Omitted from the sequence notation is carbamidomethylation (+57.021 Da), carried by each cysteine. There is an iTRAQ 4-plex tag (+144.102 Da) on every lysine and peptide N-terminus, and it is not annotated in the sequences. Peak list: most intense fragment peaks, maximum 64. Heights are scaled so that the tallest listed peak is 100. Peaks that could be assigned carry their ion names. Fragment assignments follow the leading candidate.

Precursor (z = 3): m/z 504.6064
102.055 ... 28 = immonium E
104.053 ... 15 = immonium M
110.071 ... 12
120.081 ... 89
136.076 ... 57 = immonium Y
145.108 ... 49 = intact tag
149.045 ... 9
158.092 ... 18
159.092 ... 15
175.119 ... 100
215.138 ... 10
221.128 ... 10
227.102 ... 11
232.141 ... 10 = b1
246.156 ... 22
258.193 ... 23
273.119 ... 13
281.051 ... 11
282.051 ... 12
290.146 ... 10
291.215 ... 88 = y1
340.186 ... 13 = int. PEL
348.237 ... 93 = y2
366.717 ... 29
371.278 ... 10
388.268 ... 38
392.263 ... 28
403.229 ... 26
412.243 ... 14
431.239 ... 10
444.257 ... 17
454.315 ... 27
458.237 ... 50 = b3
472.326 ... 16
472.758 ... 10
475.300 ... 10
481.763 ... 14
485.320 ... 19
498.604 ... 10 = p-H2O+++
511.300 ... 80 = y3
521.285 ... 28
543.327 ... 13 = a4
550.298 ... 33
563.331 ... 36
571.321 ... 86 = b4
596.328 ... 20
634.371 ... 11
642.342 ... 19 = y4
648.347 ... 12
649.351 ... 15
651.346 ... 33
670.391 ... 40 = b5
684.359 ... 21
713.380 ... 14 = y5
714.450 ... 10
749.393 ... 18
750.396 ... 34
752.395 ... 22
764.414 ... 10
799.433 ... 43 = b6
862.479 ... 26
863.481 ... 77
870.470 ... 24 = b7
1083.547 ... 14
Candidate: SPELVEAMYGK, probability 99%
Modified residues: only the fixed ones | Monoisotopic mass: 1510.7945 Da | Intensity explained: 41% | Cleavages seen: 9 of 10 | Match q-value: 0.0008 | Organism: Mus musculus | Observed mass: 1510.797 Da

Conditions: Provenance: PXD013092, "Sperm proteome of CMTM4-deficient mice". Material from Mus musculus was analysed. Conditions of this sample: material: sperm; itraq mix: Cmtm4 knockout and wild type. The digest was prepared with trypsin. MS/MS acquired on Q Exactive.